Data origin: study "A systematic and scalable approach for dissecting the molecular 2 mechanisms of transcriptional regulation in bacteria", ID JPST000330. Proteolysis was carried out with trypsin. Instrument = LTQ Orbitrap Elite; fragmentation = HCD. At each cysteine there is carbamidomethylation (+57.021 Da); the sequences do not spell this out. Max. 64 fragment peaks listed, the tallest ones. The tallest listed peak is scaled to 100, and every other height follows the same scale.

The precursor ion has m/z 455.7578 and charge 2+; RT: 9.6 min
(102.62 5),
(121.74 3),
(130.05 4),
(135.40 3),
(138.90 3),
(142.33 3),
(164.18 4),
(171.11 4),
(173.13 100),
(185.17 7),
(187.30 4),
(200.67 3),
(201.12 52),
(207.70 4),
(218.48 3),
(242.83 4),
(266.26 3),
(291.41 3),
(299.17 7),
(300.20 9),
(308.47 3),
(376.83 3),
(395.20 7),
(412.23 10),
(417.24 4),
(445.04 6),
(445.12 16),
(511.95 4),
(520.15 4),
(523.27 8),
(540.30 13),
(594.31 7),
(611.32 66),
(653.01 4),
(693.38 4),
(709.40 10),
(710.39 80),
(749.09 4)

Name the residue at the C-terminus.
Lysine (K)

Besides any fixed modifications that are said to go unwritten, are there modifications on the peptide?
Yep: a heavy SILAC label on K8.

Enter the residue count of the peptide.
It contains 8 residues.

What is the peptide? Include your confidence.
SLVAQQEK(+8.01) - 0.99

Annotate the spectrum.
171.11 -> internal VA; 173.13 -> a2; 201.12 -> b2; 299.17 -> internal VAQ; 300.20 -> b3; 395.20 -> y3-NH3; 412.23 -> y3; 523.27 -> y4-NH3; 540.30 -> y4; 594.31 -> y5-NH3; 611.32 -> y5; 693.38 -> y6-NH3; 710.39 -> y6

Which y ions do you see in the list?
y3, y4, y5 and y6.

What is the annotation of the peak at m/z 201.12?
Peak at m/z 201.12, assigned b2: the first 2 residues (SL), charge 1+.

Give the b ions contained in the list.
b2 and b3.

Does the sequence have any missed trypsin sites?
No missed sites.